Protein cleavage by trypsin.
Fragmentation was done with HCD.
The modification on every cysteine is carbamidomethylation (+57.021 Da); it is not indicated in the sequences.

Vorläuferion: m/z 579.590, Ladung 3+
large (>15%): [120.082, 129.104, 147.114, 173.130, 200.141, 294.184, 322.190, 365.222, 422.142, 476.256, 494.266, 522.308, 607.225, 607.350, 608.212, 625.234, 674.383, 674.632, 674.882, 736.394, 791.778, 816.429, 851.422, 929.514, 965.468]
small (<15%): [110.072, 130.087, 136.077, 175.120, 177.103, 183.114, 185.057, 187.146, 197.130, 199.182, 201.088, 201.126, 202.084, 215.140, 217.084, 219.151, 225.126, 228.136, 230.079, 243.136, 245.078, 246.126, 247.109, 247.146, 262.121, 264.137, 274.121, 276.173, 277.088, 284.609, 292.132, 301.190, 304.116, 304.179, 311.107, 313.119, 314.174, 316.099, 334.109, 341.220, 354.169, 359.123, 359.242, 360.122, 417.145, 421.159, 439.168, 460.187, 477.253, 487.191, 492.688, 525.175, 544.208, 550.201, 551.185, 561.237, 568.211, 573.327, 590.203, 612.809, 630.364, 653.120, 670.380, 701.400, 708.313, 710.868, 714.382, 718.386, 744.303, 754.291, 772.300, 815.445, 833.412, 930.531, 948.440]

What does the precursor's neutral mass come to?
(m/z − 1.00728) × 3 = 1735.748 Da.

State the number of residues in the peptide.
14 residues long.

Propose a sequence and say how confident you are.
QYM(ox)EGFNDELEAFK 0.99

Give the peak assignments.
F immonium (120.082), y5 (607.350), y4 (494.266), y3 (365.222), y7 (851.422), b3-NH3 (422.142), y2 (294.184), y1 (147.114), y1-H2O (129.104), b5 (625.234), y6 (736.394), b5-H2O (607.225), b5-NH3 (608.212), y4-H2O (476.256), y8 (965.468), int(ND) (230.079), int(M(ox)EG) (334.109), y1-NH3 (130.087), y8-NH3 (948.440), Y immonium (136.077), b4-NH3 (551.185), b4-H2O (550.201), int(DE) (245.078), b6 (772.300), y6-H2O (718.386), int(LEA) (314.174), b3 (439.168), int(M(ox)E) (277.088), b4 (568.211), int(EL) (243.136), int(EL-CO) (215.140), b3-H2O (421.159), y2-H2O (276.173), b2 (292.132), int(ND-CO) (202.084), b6-H2O (754.291), int(DE-CO) (217.084), int(EA) (201.088), int(FN) (262.121), b2-H2O (274.121), int(NDE) (359.123), b5-CH4SO (561.237), a2 (264.137), a6 (744.303), int(EL-H2O) (225.126), int(M(ox)EG-H2O) (316.099), y7-H2O (833.412), y3²⁺ (183.114), y5²⁺ (304.179), int(YM(ox)) (311.107)

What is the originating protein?
Hsp90 co-chaperone Cdc37 (CDC37, Q16543), residues 247 to 260.